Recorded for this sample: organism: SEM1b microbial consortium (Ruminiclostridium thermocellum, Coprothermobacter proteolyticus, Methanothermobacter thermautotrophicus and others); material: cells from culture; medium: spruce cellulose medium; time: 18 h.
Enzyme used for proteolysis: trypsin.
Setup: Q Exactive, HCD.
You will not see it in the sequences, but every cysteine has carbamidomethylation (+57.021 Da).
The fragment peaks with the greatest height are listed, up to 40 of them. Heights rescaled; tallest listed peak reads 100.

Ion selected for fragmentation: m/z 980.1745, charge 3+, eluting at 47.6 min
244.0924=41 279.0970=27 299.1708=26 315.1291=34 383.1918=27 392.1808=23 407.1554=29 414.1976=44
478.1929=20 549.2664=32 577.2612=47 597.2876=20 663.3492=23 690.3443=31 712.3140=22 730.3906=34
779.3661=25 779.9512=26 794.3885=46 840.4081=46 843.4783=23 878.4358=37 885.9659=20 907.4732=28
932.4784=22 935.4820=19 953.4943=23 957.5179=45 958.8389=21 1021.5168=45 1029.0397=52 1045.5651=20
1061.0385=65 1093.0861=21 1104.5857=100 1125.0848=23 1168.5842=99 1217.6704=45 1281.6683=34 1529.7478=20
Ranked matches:
  VAQDYIKPGVEVDDKIFNLMEM[+15.9949]VIR | high
PTMs: oxidation on M22 | Chemical formula: C131H212N32O40S2 | Calculated monoisotopic mass: 2937.4980 Da | Error: +1.2 ppm | Matched intensity: 78% | Bond coverage: 12 of 24 | From protein: F420-non-reducing hydrogenase subunit A (mvhA, Q50783) | Species: Methanothermobacter thermautotrophicus | Precursor neutral mass: 2937.502 Da
Assignments:
299.1708	b(3)
315.1291	AQD internal
383.1918	PGVE internal
392.1808	DYI internal
407.1554	QDY internal
414.1976	b(4)
478.1929	AQDY internal
549.2664	a(5)
577.2612	b(5)
597.2876	PGVEVD internal
663.3492	y(5)
690.3443	b(6)
730.3906	y(6)-CH4SO
794.3885	y(6)
843.4783	y(7)-CH4SO
885.9659	b(16)^2
907.4732	y(7)
957.5179	y(8)-CH4SO
958.8389	parent-CH4SO^3
1021.5168	y(8)
1029.0397	y(18)-CH4SO^2
1061.0385	y(18)^2
1093.0861	y(19)-CH4SO^2
1104.5857	y(9)-CH4SO
1125.0848	y(19)^2
1168.5842	y(9)
1217.6704	y(10)-CH4SO
1281.6683	y(10)
1529.7478	b(14)